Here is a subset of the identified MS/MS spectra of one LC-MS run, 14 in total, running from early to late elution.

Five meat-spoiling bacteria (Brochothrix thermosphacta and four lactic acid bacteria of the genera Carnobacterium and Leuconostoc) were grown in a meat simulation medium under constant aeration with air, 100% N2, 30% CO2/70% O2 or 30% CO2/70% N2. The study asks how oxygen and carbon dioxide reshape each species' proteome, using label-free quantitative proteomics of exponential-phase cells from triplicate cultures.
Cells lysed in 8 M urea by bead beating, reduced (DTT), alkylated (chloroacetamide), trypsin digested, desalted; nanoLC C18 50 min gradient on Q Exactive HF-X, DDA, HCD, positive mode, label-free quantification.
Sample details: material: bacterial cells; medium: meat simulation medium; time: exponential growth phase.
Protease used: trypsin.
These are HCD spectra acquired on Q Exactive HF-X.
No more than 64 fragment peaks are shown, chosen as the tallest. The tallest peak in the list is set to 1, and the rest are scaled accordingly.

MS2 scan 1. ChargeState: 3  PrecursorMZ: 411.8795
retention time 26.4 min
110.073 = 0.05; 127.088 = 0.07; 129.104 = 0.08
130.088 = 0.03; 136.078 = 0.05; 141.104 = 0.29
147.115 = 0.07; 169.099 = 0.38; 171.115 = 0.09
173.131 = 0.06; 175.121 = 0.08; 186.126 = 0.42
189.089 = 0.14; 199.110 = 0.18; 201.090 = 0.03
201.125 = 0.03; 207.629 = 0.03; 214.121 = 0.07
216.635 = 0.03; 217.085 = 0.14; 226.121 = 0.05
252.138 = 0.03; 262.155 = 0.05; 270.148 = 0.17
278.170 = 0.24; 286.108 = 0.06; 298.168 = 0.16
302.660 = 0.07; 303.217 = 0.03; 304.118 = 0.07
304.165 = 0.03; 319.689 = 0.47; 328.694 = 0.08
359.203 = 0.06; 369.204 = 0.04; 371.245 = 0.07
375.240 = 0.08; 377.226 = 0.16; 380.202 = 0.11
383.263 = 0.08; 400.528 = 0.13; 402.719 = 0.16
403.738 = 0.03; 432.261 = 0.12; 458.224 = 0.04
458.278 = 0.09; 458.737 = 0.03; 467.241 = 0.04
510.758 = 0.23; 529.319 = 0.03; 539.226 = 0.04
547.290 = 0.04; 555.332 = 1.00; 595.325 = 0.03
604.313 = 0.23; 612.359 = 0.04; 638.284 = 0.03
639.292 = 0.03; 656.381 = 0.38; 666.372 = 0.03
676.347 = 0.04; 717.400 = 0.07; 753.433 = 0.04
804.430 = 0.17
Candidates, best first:
1) NVSESLGDERK (confident, 99%)
Annotation:
y1	147.115
y2	303.217
y3	432.261
y3 2+	216.635
y4	547.290
y5	604.313
y5 2+	302.660
y6	717.400
y6 2+	359.203
y7	804.430
y7 2+	402.719
y8 2+	467.241
y9 2+	510.758
b2	214.121
y1-H2O	129.104
y1-NH3	130.088
y3-H2O 2+	207.629
a2	186.126
SES-H2O internal	286.108
SES internal	304.118

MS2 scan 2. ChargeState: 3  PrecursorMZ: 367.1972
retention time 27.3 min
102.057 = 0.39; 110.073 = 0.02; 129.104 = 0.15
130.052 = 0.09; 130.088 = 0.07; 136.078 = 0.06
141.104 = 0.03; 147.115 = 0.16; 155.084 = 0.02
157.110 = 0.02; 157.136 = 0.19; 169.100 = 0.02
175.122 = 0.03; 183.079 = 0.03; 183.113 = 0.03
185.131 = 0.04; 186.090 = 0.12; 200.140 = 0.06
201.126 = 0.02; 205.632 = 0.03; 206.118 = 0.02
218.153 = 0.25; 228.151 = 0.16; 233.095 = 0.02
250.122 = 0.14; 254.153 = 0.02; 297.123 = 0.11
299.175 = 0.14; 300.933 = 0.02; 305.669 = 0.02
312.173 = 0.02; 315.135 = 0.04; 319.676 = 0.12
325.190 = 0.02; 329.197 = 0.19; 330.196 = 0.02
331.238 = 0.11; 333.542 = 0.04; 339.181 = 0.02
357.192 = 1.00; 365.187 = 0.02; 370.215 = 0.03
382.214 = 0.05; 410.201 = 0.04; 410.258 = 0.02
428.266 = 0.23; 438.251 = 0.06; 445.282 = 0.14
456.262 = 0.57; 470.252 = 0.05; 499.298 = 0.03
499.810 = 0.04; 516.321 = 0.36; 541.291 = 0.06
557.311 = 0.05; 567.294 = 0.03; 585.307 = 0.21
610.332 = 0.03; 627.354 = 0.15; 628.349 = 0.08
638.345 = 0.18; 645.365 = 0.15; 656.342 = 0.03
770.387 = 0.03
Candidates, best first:
1) AINYPAGTHR (fairly confident, 90%)
Annotation:
y1	175.122
y4	470.252
y5	541.291
y6	638.345
y6 2+	319.676
b2	185.131
b3	299.175
y1-H2O	157.110
b8-H2O	770.387
a2	157.136
Imm-H	110.073
Imm-Y	136.078
Likely also present: RAEVEANLAK, 3+, precursor 367.55. Ions: y1 147.115, y2 218.153, b2 228.151, y3 331.238, b3 357.192, y4 445.282, b4 456.262, y5 516.321, b5 585.307, y6 645.365, b6 656.342

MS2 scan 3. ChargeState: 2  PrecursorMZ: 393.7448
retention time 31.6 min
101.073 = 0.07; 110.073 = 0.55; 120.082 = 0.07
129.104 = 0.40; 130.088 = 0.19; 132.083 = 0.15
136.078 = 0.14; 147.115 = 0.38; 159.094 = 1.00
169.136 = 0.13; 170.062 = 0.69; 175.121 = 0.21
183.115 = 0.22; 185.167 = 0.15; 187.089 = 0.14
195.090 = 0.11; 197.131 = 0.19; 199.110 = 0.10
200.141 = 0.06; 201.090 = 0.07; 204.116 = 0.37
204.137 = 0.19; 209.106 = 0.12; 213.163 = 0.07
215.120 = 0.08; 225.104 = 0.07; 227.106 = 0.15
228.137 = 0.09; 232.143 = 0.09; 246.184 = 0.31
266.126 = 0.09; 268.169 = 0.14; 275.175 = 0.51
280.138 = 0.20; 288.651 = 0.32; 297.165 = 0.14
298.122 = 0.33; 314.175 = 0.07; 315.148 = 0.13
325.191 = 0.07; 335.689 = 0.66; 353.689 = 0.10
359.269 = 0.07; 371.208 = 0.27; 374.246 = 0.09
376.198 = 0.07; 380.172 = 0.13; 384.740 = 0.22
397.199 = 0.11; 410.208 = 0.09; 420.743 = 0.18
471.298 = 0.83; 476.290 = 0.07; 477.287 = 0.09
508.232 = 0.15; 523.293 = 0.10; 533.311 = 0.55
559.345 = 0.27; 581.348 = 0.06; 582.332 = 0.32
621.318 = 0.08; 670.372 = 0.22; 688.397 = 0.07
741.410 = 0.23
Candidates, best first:
1) QVAEIVK (fairly confident, 90%)
Annotation:
y1	147.115
y2	246.184
y3	359.269
y5	559.345
b2	228.137
y1-H2O	129.104
y1-NH3	130.088
b4-H2O	410.208
b5-H2O	523.293
a1	101.073
a2	200.141
precursor-H2O 2+	384.740
Likely also present: AGHNQLIVAHGSTLR, 4+, precursor 394.23. Ions: y1 175.121, b3 266.126, b4 380.172, y4 476.290, b5 508.232, y5 533.311, b6 621.318, y6 670.372, y7 741.410

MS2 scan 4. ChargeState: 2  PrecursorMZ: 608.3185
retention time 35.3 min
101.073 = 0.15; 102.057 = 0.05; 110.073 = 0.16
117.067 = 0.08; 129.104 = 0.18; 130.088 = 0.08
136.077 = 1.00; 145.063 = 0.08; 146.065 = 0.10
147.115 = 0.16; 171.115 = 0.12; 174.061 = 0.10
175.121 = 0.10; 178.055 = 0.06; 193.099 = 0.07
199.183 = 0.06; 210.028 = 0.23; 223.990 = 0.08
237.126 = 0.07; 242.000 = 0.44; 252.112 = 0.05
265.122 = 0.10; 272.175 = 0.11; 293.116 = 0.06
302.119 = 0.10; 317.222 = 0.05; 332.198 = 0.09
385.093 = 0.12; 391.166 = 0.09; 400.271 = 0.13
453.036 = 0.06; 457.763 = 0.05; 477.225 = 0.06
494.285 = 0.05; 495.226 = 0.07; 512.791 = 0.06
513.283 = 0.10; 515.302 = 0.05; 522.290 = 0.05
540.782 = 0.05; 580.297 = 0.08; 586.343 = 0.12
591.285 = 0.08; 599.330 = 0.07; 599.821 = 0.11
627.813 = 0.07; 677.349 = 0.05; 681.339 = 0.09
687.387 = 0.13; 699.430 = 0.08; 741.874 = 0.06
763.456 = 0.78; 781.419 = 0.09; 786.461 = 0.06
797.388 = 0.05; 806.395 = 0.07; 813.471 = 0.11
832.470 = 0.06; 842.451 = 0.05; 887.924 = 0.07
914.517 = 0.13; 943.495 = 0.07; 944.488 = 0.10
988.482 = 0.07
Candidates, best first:
1) [Acetyl]-MQTNLADKPR (fairly confident, 90%)
Annotation:
y1	175.121
y2	272.175
y3	400.271
y4	515.302
y5	586.343
y6	699.430
y7	813.471
y8	914.517
y8 2+	457.763
b1	174.061
b2	302.119
y9-H2O 2+	512.791
y9-NH3 2+	513.283
a1	146.065
Imm-Q	101.073

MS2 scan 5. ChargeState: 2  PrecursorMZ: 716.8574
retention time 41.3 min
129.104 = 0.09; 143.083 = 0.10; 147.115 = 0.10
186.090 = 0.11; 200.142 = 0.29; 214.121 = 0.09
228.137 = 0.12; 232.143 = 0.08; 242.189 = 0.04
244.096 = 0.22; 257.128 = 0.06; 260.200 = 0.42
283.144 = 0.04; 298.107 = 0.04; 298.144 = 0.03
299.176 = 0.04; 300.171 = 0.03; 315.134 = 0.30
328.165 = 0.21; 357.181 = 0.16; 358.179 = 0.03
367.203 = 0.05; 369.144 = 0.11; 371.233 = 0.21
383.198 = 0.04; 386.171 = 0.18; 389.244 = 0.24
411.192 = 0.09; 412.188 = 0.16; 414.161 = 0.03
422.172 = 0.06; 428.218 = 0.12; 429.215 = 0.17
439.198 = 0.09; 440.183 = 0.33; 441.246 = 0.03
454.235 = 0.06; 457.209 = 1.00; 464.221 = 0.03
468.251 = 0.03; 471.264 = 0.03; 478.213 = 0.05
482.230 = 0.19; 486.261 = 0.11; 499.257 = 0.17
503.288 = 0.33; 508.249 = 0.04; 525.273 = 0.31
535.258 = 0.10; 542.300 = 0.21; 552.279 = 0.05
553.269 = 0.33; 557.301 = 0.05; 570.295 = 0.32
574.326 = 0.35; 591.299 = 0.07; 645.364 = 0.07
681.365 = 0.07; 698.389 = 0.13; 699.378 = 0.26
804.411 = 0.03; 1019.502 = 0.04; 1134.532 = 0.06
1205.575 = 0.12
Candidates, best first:
1) NIADSQNVIMDGR (fairly confident, 90%)
Annotation:
y2	232.143
y4	478.213
y5	591.299
y7	804.411
y9	1019.502
y10	1134.532
y11	1205.575
b2	228.137
b3	299.176
a2	200.142

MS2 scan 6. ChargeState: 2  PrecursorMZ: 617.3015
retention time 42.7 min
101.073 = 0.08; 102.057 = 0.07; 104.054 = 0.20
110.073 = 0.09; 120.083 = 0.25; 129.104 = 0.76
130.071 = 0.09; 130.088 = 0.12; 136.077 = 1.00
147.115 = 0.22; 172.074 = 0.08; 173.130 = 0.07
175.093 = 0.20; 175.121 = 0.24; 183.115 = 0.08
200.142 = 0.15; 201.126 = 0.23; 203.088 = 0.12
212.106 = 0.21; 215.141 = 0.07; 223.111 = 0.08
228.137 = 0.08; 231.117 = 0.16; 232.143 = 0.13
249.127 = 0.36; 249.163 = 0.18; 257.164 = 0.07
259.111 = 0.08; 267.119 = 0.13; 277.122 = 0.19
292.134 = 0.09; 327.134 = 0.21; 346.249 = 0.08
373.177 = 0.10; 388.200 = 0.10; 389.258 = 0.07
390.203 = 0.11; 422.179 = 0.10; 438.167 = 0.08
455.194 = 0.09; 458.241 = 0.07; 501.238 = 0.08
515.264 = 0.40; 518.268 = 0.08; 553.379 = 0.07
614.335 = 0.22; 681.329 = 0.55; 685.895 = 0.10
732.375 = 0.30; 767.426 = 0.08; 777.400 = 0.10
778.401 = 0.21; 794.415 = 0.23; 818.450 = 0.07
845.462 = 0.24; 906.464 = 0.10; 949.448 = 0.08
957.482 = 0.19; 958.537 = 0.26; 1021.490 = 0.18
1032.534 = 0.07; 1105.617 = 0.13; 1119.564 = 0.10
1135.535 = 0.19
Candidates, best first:
1) EFYIYQQDK (confident, 99%)
Annotation:
y1	147.115
y3	390.203
y4	518.268
y5	681.329
y6	794.415
y7	957.482
b2	277.122
y1-H2O	129.104
y1-NH3	130.088
y3-NH3	373.177
y4-NH3	501.238
b2-H2O	259.111
b3-H2O	422.179
a1	102.057
a2	249.127
Imm-Q	101.073
Imm-F	120.083
Imm-Y	136.077
Likely also present: KFILGTDNIGR, 2+, precursor 617.36. Ions: y1 175.121, y2 232.143, b3 389.258, y7 732.375, y8 845.462, y10 1105.617

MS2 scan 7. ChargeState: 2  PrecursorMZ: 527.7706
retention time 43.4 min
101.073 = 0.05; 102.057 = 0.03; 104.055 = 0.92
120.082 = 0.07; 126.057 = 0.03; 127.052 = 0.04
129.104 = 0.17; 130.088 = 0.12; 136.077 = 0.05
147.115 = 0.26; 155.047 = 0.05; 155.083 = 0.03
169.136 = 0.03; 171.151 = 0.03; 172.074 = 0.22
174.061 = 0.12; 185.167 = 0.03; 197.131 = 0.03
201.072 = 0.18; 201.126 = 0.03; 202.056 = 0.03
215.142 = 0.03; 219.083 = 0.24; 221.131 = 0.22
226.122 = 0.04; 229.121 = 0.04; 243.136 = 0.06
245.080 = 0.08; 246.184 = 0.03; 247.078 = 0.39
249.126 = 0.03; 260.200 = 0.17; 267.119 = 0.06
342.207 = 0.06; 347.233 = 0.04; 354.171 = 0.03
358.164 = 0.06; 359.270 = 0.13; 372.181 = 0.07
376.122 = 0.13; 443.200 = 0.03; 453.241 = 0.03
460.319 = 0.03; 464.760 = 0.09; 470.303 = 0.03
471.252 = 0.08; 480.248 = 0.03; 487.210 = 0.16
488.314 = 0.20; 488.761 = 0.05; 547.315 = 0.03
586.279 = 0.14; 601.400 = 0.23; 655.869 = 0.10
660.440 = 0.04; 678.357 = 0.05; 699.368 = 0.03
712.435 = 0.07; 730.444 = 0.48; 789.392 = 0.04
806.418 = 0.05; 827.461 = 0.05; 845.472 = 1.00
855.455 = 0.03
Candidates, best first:
1) TFQMADTLK (confident, 99%)
Annotation:
y1	147.115
y2	260.200
y5	547.315
y6	678.357
y7	806.418
b2	249.126
y1-H2O	129.104
y1-NH3	130.088
y7-NH3	789.392
a2	221.131
Imm-Q	101.073
Imm-M	104.055
Imm-F	120.082

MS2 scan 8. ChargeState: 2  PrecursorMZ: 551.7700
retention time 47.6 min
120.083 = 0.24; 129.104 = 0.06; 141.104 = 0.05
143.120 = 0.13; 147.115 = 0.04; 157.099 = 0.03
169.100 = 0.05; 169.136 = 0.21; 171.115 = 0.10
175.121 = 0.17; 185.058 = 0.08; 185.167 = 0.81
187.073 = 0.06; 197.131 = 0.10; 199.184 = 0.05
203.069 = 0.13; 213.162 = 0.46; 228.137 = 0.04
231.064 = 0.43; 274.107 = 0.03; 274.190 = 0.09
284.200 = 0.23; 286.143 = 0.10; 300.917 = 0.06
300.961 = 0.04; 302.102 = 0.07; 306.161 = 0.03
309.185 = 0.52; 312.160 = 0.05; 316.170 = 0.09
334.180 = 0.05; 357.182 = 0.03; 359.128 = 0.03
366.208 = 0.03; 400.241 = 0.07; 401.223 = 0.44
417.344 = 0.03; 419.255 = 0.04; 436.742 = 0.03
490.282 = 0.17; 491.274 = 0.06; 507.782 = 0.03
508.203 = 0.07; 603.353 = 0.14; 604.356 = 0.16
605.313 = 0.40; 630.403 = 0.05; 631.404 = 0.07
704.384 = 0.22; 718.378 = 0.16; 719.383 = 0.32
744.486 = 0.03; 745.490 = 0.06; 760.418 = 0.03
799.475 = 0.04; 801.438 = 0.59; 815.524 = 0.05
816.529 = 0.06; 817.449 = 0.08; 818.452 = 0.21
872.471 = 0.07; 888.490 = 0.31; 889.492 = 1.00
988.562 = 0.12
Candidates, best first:
1) DDAPVDALMR (confident, 99%)
Annotation:
y1	175.121
y2	306.161
y4	490.282
y5	605.313
y6	704.384
y7	801.438
y7 2+	401.223
y8	872.471
y8 2+	436.742
b2	231.064
b3	302.102
a2	203.069
a3	274.107
VDA internal	286.143
PVD internal	312.160
ALM internal	316.170
Likely also present: IVAVDLSEVR, 2+, precursor 550.82. Ions: b2 213.162, y2 274.190, b3 284.200, y5 603.353, y6 718.378, y7 817.449, y8 888.490

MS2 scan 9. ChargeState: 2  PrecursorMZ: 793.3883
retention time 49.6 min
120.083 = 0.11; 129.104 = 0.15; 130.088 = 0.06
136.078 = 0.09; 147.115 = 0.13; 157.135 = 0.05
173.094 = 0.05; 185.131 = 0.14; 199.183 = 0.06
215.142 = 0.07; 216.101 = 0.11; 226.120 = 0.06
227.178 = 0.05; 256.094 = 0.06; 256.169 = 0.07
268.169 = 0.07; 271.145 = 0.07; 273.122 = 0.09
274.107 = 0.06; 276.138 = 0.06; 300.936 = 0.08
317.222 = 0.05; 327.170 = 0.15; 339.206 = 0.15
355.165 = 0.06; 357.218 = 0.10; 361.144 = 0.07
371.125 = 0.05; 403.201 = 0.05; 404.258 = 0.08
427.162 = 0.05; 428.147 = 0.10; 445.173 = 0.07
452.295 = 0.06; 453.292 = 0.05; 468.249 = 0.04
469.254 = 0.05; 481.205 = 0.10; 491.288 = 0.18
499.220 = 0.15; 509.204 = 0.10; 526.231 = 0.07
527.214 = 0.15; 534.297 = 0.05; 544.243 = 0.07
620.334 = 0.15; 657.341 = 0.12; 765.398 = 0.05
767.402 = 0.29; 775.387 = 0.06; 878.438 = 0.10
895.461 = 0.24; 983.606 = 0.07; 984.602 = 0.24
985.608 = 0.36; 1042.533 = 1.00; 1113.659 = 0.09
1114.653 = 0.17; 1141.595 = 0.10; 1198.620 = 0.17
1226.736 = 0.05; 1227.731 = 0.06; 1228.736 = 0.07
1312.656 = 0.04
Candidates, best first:
1) GDTNGVFQFESSGIK (confident, 99%)
Annotation:
y1	147.115
y3	317.222
y4	404.258
y5	491.288
y6	620.334
y7	767.402
y8	895.461
y9	1042.533
y10	1141.595
y11	1198.620
b3	274.107
b5	445.173
b6	544.243
y1-H2O	129.104
y1-NH3	130.088
y8-NH3	878.438
b3-H2O	256.094
b4-NH3	371.125
b5-H2O	427.162
b5-NH3	428.147
b6-H2O	526.231
b6-NH3	527.214
TN internal	216.101
NGV internal	271.145
TNG internal	273.122
FQ internal	276.138
Imm-F	120.083

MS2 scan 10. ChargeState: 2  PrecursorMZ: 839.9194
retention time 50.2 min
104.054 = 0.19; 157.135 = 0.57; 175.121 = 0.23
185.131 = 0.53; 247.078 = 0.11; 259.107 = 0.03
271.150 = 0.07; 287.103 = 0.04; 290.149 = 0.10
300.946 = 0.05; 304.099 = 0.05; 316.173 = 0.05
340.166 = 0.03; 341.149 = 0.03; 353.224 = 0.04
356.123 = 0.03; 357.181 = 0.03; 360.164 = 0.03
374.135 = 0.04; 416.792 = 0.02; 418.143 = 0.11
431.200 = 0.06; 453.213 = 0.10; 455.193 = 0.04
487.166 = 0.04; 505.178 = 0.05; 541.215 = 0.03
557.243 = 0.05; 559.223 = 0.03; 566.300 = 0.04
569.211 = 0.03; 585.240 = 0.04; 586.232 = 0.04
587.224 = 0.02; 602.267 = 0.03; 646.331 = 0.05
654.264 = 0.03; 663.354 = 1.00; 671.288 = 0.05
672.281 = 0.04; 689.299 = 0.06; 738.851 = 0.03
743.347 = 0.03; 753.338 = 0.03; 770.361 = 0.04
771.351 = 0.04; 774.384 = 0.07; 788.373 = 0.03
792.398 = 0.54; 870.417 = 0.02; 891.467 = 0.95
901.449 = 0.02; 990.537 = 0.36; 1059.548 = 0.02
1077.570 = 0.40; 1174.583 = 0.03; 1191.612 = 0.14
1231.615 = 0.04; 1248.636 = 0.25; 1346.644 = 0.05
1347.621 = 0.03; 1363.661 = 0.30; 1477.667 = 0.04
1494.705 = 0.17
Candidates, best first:
1) AIMDGNSVVEPLYDR (confident, 99%)
Annotation:
y1	175.121
y2	290.149
y3	453.213
y4	566.300
y5	663.354
y6	792.398
y7	891.467
y8	990.537
y9	1077.570
y10	1191.612
y11	1248.636
y12	1363.661
y13	1494.705
b2	185.131
b3	316.173
b4	431.200
b6	602.267
b7	689.299
b8	788.373
y5-NH3	646.331
y6-H2O	774.384
y10-NH3	1174.583
y11-NH3	1231.615
y12-NH3	1346.644
y13-NH3	1477.667
y13-H2O 2+	738.851
b6-NH3	585.240
b7-H2O	671.288
b8-H2O	770.361
b8-NH3	771.351
b9-NH3	870.417
a2	157.135
MD internal	247.078
GNS internal	259.107
DGN internal	287.103
MDG internal	304.099
IMD internal	360.164
DGNS internal	374.135
MDGN internal	418.143
Imm-M	104.054

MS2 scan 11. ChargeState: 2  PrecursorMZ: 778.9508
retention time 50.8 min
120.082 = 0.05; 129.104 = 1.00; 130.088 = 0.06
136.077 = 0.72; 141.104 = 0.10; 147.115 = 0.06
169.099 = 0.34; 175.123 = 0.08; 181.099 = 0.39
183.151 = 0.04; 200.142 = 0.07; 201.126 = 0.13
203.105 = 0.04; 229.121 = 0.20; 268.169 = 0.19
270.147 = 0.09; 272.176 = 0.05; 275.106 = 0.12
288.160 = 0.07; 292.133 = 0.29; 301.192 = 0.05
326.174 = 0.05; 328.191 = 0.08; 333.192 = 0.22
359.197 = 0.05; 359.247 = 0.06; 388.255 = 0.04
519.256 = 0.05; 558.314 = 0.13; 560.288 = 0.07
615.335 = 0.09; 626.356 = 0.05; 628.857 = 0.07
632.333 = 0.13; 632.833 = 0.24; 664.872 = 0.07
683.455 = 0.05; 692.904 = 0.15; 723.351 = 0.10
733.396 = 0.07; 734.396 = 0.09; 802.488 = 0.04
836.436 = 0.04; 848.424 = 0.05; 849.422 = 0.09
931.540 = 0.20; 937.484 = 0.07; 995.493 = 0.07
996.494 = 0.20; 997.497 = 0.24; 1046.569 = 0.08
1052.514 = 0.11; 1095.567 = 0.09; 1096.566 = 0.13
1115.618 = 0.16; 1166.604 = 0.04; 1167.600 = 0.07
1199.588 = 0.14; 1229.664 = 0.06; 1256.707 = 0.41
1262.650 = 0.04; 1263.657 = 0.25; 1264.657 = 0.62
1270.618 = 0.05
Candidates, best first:
1) TAKPIDPTQLMTLK (fairly confident, 90%)
Annotation:
y1	147.115
y8	931.540
y9	1046.569
y11	1256.707
y11 2+	628.857
y12 2+	692.904
b3	301.192
b6	626.356
y1-H2O	129.104
y1-NH3	130.088

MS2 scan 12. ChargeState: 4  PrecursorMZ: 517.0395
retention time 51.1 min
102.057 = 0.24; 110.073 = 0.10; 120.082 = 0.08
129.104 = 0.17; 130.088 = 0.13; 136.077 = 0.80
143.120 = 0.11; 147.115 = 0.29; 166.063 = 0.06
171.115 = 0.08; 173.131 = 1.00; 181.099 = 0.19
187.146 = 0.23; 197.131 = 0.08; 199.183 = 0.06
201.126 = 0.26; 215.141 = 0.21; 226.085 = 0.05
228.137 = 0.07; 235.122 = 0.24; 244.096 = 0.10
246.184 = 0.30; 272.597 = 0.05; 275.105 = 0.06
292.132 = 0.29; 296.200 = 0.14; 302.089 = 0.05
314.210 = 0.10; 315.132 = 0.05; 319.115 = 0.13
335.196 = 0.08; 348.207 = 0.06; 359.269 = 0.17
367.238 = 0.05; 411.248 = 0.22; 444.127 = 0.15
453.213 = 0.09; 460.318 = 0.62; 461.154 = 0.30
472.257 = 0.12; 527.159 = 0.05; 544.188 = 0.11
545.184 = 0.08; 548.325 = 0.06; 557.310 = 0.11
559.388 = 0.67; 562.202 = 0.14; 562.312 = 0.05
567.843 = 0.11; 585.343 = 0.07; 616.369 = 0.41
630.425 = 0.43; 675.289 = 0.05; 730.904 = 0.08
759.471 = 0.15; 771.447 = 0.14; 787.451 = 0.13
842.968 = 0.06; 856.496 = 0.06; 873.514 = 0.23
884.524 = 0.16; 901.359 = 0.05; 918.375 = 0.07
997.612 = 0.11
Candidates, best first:
1) SLYQLNDPHILSVIHSTK (confident, 99%)
Annotation:
y1	147.115
y3	335.196
y4	472.257
y5	585.343
y7	771.447
y8	884.524
y9	997.612
y10 2+	567.843
y11 2+	616.369
y11 3+	411.248
y13 2+	730.904
y14 2+	787.451
b2	201.126
y1-H2O	129.104
y1-NH3	130.088
y15-NH3 2+	842.968
a2	173.131
ILS-H2O internal	296.200
ILS internal	314.210
PHI internal	348.207
PHILS internal	548.325
Imm-H	110.073
Imm-Y	136.077

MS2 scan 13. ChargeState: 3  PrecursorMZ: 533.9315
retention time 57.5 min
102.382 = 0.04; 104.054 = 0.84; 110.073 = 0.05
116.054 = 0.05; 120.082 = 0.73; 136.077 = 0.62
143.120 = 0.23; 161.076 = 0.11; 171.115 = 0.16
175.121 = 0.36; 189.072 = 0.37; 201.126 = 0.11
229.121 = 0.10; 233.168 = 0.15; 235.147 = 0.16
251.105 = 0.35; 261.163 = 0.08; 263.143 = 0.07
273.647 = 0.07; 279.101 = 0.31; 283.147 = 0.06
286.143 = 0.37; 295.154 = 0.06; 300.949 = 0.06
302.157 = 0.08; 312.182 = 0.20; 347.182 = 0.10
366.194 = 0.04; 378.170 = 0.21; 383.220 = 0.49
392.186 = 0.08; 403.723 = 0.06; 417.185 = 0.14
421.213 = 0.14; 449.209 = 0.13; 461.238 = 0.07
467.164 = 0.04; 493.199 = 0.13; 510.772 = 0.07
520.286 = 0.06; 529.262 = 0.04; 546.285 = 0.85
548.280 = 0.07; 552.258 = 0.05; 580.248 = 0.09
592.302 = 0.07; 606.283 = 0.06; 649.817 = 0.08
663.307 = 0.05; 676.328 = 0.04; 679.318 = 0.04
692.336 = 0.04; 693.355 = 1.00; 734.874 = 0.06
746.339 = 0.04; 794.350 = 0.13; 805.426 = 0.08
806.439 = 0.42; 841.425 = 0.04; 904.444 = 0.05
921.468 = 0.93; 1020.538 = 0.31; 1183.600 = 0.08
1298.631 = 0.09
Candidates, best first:
1) MGLDYVDIFYAHR (confident, 99%)
Annotation:
y1	175.121
y2	312.182
y3	383.220
y4	546.285
y4 2+	273.647
y5	693.355
y5 2+	347.182
y6	806.439
y6 2+	403.723
y7	921.468
y7 2+	461.238
y8	1020.538
y8 2+	510.772
y9	1183.600
y9 2+	592.302
y10	1298.631
y10 2+	649.817
y12 2+	734.874
b2	189.072
b3	302.157
b4	417.185
b5	580.248
b6	679.318
b7	794.350
y2-NH3	295.154
y3-NH3	366.194
y4-NH3	529.262
y5-NH3	676.328
y7-NH3	904.444
a2	161.076
a5	552.258
GL-CO internal	143.120
GL internal	171.115
LD-CO internal	201.126
LD internal	229.121
IF-CO internal	233.168
YV-CO internal	235.147
DY-CO internal	251.105
IF internal	261.163
YV internal	263.143
DY internal	279.101
GLD internal	286.143
DYV internal	378.170
LDY internal	392.186
GLDY internal	449.209
DYVD internal	493.199
Imm-M	104.054
Imm-H	110.073
Imm-F	120.082
Imm-Y	136.077

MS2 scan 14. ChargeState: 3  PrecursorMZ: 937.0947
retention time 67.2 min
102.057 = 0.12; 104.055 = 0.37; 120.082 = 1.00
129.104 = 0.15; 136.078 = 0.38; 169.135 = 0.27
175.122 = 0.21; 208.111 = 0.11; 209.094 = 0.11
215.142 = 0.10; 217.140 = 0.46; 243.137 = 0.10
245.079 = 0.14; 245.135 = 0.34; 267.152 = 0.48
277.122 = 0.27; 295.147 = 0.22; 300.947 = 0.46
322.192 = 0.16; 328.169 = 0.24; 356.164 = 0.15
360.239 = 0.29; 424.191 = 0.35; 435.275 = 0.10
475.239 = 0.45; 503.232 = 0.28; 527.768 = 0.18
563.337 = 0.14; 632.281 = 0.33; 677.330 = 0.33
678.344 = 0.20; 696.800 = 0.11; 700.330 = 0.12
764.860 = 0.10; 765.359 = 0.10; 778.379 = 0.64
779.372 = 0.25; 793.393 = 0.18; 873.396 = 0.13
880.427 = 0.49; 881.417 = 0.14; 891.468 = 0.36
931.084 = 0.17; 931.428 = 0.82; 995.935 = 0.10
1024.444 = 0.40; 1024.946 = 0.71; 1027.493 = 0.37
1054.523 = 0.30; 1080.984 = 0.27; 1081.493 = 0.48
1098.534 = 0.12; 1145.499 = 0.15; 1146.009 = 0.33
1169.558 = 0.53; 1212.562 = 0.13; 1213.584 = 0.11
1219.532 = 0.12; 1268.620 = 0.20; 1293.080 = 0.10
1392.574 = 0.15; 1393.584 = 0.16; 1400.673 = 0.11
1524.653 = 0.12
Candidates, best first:
1) QPFFELGDMTDEMVDYLTSDDGRK (confident, 99%)
Annotation:
y3	360.239
y6	677.330
y7	778.379
y8	891.468
y9	1054.523
y9 2+	527.768
y10	1169.558
y11	1268.620
y12 2+	700.330
y13 2+	764.860
y17 2+	995.935
y18 2+	1024.444
y19 2+	1080.984
y20 2+	1145.499
y1-H2O	129.104
b2-H2O	208.111
b2-NH3	209.094
b3-NH3	356.164
b4-NH3	503.232
b5-NH3	632.281
b12-NH3	1393.584
precursor-H2O 3+	931.084
precursor-NH3 3+	931.428
LT internal	215.142
EL internal	243.137
DE internal	245.079
FF-CO internal	267.152
FE internal	277.122
FF internal	295.147
FFE internal	424.191
Imm-E	102.057
Imm-M	104.055
Imm-F	120.082
Imm-Y	136.078
y13 2+ isotope	765.359
y18 2+ isotope	1024.946
y19 2+ isotope	1081.493
y20 2+ isotope	1146.009